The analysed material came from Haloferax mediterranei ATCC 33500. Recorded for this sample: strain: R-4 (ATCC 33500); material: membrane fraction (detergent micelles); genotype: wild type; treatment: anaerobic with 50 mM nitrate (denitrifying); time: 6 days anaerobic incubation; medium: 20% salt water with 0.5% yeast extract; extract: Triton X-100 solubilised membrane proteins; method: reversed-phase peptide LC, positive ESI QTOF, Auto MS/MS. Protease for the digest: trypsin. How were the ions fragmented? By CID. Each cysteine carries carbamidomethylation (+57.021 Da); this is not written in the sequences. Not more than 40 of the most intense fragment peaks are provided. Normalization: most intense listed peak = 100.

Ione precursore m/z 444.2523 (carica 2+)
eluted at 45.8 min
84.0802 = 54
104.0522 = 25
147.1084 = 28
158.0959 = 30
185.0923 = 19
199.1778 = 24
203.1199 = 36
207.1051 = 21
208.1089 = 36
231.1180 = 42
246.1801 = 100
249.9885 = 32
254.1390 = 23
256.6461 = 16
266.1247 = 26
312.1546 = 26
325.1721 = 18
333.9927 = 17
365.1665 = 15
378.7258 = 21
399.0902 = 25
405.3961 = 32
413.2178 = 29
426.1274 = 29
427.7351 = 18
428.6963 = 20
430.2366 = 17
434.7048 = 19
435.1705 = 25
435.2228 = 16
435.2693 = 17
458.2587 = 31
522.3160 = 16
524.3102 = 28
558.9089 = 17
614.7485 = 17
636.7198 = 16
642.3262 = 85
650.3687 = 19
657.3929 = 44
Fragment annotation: {"immonium K-NH3": 84.0802, "immonium M": 104.0522, "a2": 203.1199, "b2": 231.1180, "y2": 246.1801, "PDV internal": 312.1546, "b4-NH3": 413.2178, "y4": 458.2587, "b6": 642.3262, "y6": 657.3929}
Candidates, best first:
1. MVAKPDVK [fairly confident]
Mods: none
Monoisotopic mass: 886.4946 Da
Error: -5.2 ppm
Intensity explained: 42%
Cleavages seen: 3 of 7
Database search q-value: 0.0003
Measured neutral mass: 886.490 Da
Order taken from the database: M1-V2, A3-K4, P5-D6, V7-K8